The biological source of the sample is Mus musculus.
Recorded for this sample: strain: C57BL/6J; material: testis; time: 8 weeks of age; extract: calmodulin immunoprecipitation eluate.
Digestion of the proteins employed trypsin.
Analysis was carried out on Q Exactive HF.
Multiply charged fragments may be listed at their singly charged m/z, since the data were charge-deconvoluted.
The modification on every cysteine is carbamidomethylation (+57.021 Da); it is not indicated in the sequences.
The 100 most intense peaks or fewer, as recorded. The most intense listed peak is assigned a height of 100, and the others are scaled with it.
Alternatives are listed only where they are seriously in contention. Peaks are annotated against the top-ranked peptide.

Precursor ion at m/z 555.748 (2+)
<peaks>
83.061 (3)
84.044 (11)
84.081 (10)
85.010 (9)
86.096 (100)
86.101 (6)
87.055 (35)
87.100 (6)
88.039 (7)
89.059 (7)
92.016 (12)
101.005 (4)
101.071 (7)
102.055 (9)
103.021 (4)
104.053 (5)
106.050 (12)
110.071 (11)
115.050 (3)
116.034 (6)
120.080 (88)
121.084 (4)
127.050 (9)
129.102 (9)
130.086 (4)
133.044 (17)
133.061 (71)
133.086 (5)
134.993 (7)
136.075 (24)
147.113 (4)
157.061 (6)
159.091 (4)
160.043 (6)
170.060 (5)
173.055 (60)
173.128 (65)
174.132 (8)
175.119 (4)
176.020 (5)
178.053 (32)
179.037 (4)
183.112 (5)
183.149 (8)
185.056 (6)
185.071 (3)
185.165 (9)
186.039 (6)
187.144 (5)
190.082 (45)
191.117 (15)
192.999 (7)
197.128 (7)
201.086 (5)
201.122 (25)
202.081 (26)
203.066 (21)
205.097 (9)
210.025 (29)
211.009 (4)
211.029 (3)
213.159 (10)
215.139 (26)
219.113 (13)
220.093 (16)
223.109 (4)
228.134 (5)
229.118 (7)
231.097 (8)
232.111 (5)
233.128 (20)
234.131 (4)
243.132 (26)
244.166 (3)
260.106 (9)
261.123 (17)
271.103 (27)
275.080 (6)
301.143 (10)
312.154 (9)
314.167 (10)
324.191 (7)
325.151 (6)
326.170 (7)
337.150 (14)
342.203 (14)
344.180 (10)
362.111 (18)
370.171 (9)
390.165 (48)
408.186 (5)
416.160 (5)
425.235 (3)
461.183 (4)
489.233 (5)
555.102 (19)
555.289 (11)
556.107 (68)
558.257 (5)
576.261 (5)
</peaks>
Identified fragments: 133.061 y1; 190.082 y2; 337.150 y3; 408.186 y4; 202.081 b2; 362.111 b3; 461.183 b4; 115.050 y1-H2O; 116.034 y1-NH3; 173.055 y2-NH3; 185.056 b2-NH3; 314.167 int(LEA); 324.191 int(VLE-H2O); 342.203 int(VLE); 84.044 Imm-E-H2O; 86.096 Imm-L/I; 87.055 Imm-N; 102.055 Imm-E; 120.080 Imm-F; 133.044 Imm-C(cam); 87.100 Imm-L/I M+1; 121.084 Imm-F M+1
Call: SNCVLEAFGN 0.99
Mods: only the fixed ones | Monoisotopic mass: 1109.4812 Da | Backbone bonds with an ion: 7 of 9 | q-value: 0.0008 | From protein: Unconventional myosin-Id (Myo1d, Q5SYD0) | Taxon: Mus musculus | Precursor neutral mass: 1109.481 Da